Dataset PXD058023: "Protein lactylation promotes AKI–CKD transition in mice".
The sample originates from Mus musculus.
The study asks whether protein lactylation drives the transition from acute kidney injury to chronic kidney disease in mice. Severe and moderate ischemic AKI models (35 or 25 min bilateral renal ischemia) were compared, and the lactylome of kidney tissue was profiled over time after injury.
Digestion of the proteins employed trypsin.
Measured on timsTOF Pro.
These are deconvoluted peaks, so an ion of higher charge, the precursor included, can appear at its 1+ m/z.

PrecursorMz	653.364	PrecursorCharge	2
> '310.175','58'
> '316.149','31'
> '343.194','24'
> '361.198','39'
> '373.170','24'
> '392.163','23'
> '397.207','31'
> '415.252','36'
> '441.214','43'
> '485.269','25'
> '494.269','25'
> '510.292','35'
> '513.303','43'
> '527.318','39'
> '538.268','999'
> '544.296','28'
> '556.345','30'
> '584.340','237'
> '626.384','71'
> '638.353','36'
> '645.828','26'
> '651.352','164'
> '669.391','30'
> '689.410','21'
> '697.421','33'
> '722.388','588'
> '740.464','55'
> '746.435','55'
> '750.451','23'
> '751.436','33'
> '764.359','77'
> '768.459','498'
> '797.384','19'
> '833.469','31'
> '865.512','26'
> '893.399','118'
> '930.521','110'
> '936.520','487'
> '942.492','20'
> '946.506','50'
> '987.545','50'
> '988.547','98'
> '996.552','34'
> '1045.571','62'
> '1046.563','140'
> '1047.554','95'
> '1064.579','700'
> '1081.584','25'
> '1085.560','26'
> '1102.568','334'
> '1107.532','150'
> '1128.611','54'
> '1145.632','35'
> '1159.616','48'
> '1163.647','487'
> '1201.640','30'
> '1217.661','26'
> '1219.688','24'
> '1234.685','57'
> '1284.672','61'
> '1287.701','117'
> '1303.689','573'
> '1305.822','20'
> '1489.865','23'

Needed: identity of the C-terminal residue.
Lysine, i.e. K.

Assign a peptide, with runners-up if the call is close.
AAVQK(+86.04)AIPMYK
Certainty: 0.90

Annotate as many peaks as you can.
* 310.175 = y2
* 343.194 = int QK(+86.04)
* 392.163 = int PMY
* 441.214 = y3
* 513.303 = int AVQK(+86.04)
* 527.318 = int QK(+86.04)AI
* 538.268 = y4
* 556.345 = a5
* 584.340 = b5
* 638.353 = b6-NH3
* 651.352 = y5
* 722.388 = y6
* 740.464 = a7
* 750.451 = b7-H2O
* 751.436 = b7-NH3
* 768.459 = b7
* 865.512 = b8
* 936.520 = y7
* 996.552 = b9
* 1047.554 = y8-NH3
* 1064.579 = y8
* 1159.616 = b10
* 1163.647 = y9
* 1217.661 = y10-NH3
* 1234.685 = y10

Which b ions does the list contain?
b5, b7, b8, b9 and b10.

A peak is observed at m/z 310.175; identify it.
The ion y2 gives the peak at m/z 310.175; it corresponds to the last 2 residues (YK), charge 1+.